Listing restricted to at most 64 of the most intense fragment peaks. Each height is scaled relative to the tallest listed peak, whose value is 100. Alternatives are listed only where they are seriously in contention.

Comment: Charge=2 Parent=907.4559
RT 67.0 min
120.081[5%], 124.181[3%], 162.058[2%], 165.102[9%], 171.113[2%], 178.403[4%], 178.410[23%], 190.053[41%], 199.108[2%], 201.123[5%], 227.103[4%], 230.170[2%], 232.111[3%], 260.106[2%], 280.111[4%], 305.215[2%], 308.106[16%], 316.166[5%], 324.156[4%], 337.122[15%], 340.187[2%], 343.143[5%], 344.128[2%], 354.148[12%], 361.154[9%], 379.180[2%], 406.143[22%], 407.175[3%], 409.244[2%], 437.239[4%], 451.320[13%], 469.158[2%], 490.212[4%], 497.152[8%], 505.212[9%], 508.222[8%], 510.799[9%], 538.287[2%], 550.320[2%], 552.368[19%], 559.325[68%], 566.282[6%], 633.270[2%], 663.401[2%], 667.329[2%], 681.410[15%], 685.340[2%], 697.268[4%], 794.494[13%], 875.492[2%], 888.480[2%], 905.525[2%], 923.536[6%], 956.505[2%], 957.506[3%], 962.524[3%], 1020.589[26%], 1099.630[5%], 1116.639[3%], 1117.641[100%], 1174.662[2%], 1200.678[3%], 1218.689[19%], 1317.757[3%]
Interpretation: (ac)-M(ox)FC(cam)VTPPELETK(tmtpro) (high, 99%)
Modified residues: acetylation on the N-terminus, oxidation on M1, carbamidomethylation on C3 and a TMTpro tag on K12
Elemental formula: C74[13C]7H129N15[15N]2O25S2
Share of listed intensity explained: 80%
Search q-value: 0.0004
Source protein: Phosphoribosyl pyrophosphate synthase-associated protein 2 (PRPSAP2, O60256)
Organism: Homo sapiens
Precursor neutral mass: 1812.897 Da
Residues whose order the peaks leave open: none
Peak annotations: y(1) +K(tmtpro) (451.320); y(2) +T (552.368); y(3) +E (681.410); y(4) +L (794.494); y(5) +E (923.536); y(6) +P (1020.589); y(6)²⁺ (510.799); y(7) +P (1117.641); y(7)²⁺ (559.325); y(8) +T (1218.689); y(9) +V (1317.757); b(1) +(ac)-M(ox) (190.053); b(2) +F (337.122); b(3) +C(cam) (497.152); b(5) +VT (697.268); y(3)-H2O (663.401); y(5)-H2O (905.525); y(7)-H2O (1099.630); y(7)-H2O²⁺ (550.320); y(8)-H2O (1200.678); b(5)-CH4SO (633.270); a(1) (162.058); a(3) (469.158); int(TP-CO) (171.113); int(TP) (199.108); int(VT) (201.123); int(PE) (227.103); int(C(cam)V-CO) (232.111); int(C(cam)V) (260.106); int(FC(cam)-CO) (280.111); int(FC(cam)) (308.106); int(PPE) (324.156); int(PEL) (340.187); int(C(cam)VT-H2O) (343.143); int(C(cam)VT) (361.154); int(FC(cam)V) (407.175); int(PPEL) (437.239); int(FC(cam)VT) (508.222); int(PPELE) (566.282); int(PPELET) (667.329); immonium F (120.081); tag ion (305.215)

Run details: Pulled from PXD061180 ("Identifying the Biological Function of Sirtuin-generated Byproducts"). The origin of the sample is Homo sapiens. Enzyme used for proteolysis: trypsin. The mass spectrometer used was Orbitrap Fusion Lumos, with HCD as the fragmentation method.